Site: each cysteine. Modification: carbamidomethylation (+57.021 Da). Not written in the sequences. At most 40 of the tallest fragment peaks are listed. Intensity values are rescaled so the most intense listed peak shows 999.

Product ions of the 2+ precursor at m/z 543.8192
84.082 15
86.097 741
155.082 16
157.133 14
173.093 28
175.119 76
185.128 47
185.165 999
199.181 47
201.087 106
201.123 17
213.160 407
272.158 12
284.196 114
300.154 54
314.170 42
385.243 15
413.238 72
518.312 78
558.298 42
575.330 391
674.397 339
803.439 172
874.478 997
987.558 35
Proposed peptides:
  VIAEVGPFVR	secure
PTMs: none | Molecular formula: C51H83N13O13 | Theoretical neutral mass: 1085.6233 Da | Bonds covered: 7 of 9 | Protein's organism: Nitrososphaera viennensis | Precursor neutral mass: 1085.624 Da | Residues the ladder does not order: P7-V9
Peak identities:
- a2, 185.165
- y8, 874.478
- imm L/I, 86.097
- b2, 213.160
- y5, 575.330
- y6, 674.397
- y7, 803.439
- b3, 284.196
- internal AE, 201.087
- y4, 518.312
- y1, 175.119
- b4, 413.238
- internal AEV, 300.154
- internal IA, 185.128
- y5-NH3, 558.298
- internal IAE, 314.170
- y9, 987.558
- internal AE-CO, 173.093
- internal GP, 155.082
- a4, 385.243
- internal IA-CO, 157.133

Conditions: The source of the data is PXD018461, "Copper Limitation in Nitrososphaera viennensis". Source species: Nitrososphaera viennensis EN76. Sample conditions: strain: EN76; material: cells; treatment: copper limitation (TETA chelator); time: 13 days; extract: TRIzol protein extract. Peptides were generated by digestion with trypsin. Source instrument: Q Exactive Plus. Fragment peaks have been charge-reduced to 1+ wherever their charge could be determined.